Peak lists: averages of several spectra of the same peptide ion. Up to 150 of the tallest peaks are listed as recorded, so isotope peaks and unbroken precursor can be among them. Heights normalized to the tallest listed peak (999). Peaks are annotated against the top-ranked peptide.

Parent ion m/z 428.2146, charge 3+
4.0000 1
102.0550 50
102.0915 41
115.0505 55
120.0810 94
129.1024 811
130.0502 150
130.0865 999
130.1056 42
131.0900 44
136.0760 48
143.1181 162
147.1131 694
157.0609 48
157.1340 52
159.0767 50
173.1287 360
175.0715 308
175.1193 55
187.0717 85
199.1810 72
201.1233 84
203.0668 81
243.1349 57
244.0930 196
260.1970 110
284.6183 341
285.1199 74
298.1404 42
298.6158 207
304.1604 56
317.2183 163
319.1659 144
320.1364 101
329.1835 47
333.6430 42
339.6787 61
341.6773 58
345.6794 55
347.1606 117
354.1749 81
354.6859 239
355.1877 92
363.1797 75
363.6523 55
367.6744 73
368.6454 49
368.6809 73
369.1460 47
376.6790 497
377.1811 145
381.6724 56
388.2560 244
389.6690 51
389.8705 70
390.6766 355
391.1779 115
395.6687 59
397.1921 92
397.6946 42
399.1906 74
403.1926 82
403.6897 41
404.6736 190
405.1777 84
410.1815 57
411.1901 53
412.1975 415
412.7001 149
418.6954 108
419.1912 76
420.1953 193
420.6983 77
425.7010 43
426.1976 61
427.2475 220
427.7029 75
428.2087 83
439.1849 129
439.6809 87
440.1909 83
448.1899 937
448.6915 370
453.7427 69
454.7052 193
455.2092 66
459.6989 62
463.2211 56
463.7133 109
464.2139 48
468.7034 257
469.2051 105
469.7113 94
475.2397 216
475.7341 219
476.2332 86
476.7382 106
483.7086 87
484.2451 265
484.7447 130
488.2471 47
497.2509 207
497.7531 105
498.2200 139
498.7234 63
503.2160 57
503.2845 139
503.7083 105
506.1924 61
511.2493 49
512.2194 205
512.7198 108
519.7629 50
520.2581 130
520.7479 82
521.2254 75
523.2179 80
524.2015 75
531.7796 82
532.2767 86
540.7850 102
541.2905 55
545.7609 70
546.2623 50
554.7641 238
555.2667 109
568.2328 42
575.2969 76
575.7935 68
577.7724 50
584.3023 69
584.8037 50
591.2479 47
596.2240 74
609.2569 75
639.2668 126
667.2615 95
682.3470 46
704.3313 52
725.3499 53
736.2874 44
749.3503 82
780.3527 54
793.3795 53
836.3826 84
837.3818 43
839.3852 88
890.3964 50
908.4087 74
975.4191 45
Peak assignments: 129.10 [y1-H2O] | 130.09 [y1-NH3] | 130.11 [y1-H2O isotope] | 131.09 [y1-NH3 isotope] | 147.11 [y1] | 175.07 [a2] | 203.07 [b2] | 243.13 [y5-H2O++] | 244.09 [int DAG] | 260.20 [y2] | 298.14 [b3-H2O] | 317.22 [y3] | 388.26 [y4] | 389.87 [y11+++] | 418.70 [y8-H2O++] | 419.19 [y8-NH3++] | 428.21 [prec+++] | 475.24 [y9-H2O++] | 475.73 [y9-NH3++] | 476.23 [y9-NH3++ isotope] | 484.25 [y9++] | 484.74 [y9++ isotope] | 503.28 [y5] | 531.78 [y10-H2O++] | 532.28 [y10-NH3++] | 540.79 [y10++] | 541.29 [y10++ isotope] | 568.23 [a5] | 575.30 [y11-H2O++] | 575.79 [y11-H2O++ isotope] | 584.30 [y11++] | 584.80 [y11++ isotope] | 596.22 [b5] | 639.27 [a6] | 667.26 [b6] | 780.35 [b7] | 836.38 [y8-H2O] | 837.38 [y8-H2O isotope]
Leading candidate: DSILEAIDAGIK and a potassium ion in place of a proton (+37.956 Da), position not fixed by the fragments
Confidence: secure
From protein: Succinate--CoA ligase [ADP-forming] subunit alpha (sucD, P0AGE9)
Position in protein: 80-91
Species: Escherichia coli

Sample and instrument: The sample was taken from Escherichia coli. Tandem mass spectra were obtained by HCD.